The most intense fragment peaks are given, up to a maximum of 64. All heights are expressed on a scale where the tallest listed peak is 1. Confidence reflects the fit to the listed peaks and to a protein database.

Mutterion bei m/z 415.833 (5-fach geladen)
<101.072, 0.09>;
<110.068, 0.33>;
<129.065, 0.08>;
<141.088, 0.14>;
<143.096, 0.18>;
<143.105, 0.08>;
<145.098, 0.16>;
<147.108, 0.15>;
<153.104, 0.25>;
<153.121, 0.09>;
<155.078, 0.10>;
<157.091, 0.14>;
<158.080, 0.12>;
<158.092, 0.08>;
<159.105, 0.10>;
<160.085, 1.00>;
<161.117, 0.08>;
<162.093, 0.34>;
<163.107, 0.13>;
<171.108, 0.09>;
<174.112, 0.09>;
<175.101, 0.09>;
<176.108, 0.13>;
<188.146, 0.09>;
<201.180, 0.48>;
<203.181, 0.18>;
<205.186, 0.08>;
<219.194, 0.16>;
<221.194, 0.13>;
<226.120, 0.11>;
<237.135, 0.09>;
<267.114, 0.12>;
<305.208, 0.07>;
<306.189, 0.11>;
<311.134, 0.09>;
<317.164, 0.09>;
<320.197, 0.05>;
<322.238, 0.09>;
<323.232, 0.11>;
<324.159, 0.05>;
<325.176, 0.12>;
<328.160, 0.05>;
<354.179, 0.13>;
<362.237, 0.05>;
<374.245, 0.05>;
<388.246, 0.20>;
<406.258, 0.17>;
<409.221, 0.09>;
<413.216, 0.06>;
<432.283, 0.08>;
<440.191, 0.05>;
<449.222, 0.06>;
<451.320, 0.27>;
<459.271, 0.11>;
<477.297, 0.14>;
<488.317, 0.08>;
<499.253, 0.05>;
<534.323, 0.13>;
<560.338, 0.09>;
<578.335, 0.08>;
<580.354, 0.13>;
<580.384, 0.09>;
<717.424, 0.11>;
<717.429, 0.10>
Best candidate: [iTRAQ8plex]-TATPQQAQEVHEK[iTRAQ8plex]
Match probability: 90%
Theoretical neutral mass: 2074.1268 Da | Intensity explained: 13% | From protein: Triosephosphate isomerase (Tpi1, P17751) | Position in protein: 176-188 | Protein's organism: Mus musculus | Neutral mass: 2074.129 Da | Order not shown by the fragments: P4-V10
Peak labels: {"451.320": "y(1)", "406.258": "b(1)", "477.297": "b(2)", "580.354": "y(2)", "717.424": "y(3)", "101.072": "immonium Q", "560.338": "b(3)-H2O", "578.335": "b(3)"}

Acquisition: Biological source: Mus musculus. Recorded for this sample: material: cultured fibroblast cells; time: 24 h treatment; medium: DMEM with 10% fetal bovine serum; mixed in run: normal NIH-3T3 and Ras-transformed NIH-3T3 cells treated with vehicle (DMSO), geldanamycin, PU-H71 or pochoxime A. For digestion, trypsin was used. Instrument for these spectra: TripleTOF 5600.